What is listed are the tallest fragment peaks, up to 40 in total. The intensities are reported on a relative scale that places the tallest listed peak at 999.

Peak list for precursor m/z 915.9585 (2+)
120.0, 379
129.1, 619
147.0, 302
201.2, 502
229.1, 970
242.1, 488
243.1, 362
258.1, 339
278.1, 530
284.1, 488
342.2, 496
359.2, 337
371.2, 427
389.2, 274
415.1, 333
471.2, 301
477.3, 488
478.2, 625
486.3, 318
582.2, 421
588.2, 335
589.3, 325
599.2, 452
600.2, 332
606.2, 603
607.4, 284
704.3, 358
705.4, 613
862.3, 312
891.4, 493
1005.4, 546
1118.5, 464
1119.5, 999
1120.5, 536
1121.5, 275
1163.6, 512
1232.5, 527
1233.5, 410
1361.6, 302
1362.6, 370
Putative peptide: LDLQEINNWVQAQ[+0.9840]MK - 75% / LDLQEINNWVQ[+0.9840]AQMK - 20%
Taxon: Homo sapiens | Neutral mass: 1829.902 Da
Marked peaks, taking the likeliest candidate: y(1)-H2O+ (129.1), y(1)+ (147.0), a(2)+ (201.2), b(2)+ (229.1), y(2)+ (278.1), b(3)+ (342.2), y(3)-H2O+ (389.2), y(4)+ (478.2), y(5)-H2O+ (588.2), b(5)+ (599.2), y(5)+ (606.2), y(5)+ isotope (607.4), y(6)+ (705.4), y(7)+ (891.4), y(8)+ (1005.4), y(9)+ (1119.5), y(9)+ isotope (1120.5), y(10)+ (1232.5), y(10)+ isotope (1233.5), y(11)+ (1361.6)

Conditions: The sample material stems from Homo sapiens. The study asks whether pregnancy-related proteins in cerebrospinal fluid are associated with preeclampsia. CSF collected at spinal anesthesia from preeclamptic women, normotensive pregnant women and non-pregnant women was compared by label-free proteomics. The peptides result from digestion with trypsin. For these measurements the instrument was Orbitrap Fusion Lumos and fragmentation was done by HCD. Fragment m/z values are accurate only to about 0.5.